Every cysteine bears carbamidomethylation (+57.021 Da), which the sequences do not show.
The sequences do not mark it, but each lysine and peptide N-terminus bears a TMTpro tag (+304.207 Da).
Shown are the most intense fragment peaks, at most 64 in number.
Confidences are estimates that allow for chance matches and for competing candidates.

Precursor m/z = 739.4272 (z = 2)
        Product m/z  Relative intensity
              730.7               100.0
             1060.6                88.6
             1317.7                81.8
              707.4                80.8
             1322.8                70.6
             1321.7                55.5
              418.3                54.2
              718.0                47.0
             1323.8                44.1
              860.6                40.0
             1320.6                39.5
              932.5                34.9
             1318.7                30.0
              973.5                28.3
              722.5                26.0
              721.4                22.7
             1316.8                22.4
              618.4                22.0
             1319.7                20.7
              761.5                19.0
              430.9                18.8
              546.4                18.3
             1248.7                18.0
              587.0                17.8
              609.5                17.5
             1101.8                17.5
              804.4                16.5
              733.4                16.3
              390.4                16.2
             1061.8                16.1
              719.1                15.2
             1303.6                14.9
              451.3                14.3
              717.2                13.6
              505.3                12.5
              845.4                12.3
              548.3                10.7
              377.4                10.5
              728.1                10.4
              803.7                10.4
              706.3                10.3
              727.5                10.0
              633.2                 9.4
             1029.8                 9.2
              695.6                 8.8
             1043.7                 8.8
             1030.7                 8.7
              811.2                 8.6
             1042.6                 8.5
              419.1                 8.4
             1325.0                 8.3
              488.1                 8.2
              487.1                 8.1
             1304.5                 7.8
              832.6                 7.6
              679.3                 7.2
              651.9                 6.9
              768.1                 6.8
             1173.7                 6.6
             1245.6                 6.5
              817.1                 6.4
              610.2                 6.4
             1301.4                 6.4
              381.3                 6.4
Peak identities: a(1) (390.4), b(1) (418.3), b(1) M+1 (419.1), y(4) (505.3), b(2) (546.4), y(5) (618.4), parent-H2O 2+ (730.7), b(4) (761.5), a(5) (832.6), y(7) (845.4), b(5) (860.6), y(8) (932.5), b(6) (973.5), y(9)-H2O (1042.6), y(9) (1060.6), y(9) M+1 (1061.8), b(7) (1101.8), b(9) (1303.6), b(9) M+1 (1304.5)
Best hit: LQSQVLQAMR
Confidence: near certain
PTMs: only the fixed ones; Monoisotopic mass: 1476.8407 Da; Error: -0.6 ppm; Intensity explained: 37%; Cleavages seen: 8 of 9; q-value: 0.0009; From protein: NADH dehydrogenase [ubiquinone] 1 alpha subcomplex assembly factor 3 (NDUFAF3, Q9BU61); Taxon: Homo sapiens; Stretches of unproven order: A8-M9

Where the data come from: The sample was sourced from Homo sapiens. Conditions of this sample: material: cultured cells; health: pancreatic ductal adenocarcinoma (KRAS mutant); extract: total peptides (global proteome); multiplexed conditions: SCH772984 1 uM vs vehicle (DMSO), 1 h and 24 h; fraction: 15. Proteolysis was carried out with trypsin. Setup: Orbitrap Fusion Lumos, CID. Expect fragment mass errors of up to 0.5 m/z.